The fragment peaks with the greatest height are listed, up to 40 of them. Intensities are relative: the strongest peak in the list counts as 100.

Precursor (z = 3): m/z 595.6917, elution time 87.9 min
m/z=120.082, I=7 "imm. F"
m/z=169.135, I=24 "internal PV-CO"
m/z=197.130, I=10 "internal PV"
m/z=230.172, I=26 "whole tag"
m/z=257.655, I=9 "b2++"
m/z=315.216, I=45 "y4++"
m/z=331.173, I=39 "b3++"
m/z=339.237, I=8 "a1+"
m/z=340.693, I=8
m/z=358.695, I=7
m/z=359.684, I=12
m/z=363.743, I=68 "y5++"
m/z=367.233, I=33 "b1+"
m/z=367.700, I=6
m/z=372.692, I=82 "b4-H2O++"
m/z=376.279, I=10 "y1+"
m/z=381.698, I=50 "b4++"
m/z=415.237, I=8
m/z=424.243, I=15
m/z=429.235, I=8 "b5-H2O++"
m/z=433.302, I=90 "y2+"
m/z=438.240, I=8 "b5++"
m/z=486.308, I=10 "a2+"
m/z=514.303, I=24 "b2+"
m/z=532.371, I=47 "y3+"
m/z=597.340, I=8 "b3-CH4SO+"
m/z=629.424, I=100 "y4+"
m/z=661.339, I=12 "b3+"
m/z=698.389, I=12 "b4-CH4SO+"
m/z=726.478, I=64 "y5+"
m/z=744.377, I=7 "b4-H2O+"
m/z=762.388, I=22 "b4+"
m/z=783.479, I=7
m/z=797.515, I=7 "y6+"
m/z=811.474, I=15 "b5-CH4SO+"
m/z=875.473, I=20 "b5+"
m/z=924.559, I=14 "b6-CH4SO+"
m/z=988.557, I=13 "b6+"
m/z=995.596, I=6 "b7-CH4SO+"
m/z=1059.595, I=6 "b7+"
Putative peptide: (+229.16)-HFM(+15.99)TLLAPPVGK(+229.16) (near certain, 99%)
PTMs: a TMT 6/10/11-plex tag on the N-terminus, oxidation on M3 and a TMT 6/10/11-plex tag on K12; Molecular formula: C78[13C]8H139N17[15N]2O19S; Matched intensity: 93%; Taxon: Desulfitobacterium hafniense

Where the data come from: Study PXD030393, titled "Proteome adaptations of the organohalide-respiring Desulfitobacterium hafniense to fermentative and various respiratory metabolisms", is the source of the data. Organism(s): Desulfitobacterium hafniense DCB-2. Conditions of this sample: strain: DCB-2; material: cells; extract: OFF-Gel peptide fraction; fraction: 12. Cleaved with trypsin. Which instrument and fragmentation? Orbitrap Fusion Lumos and HCD.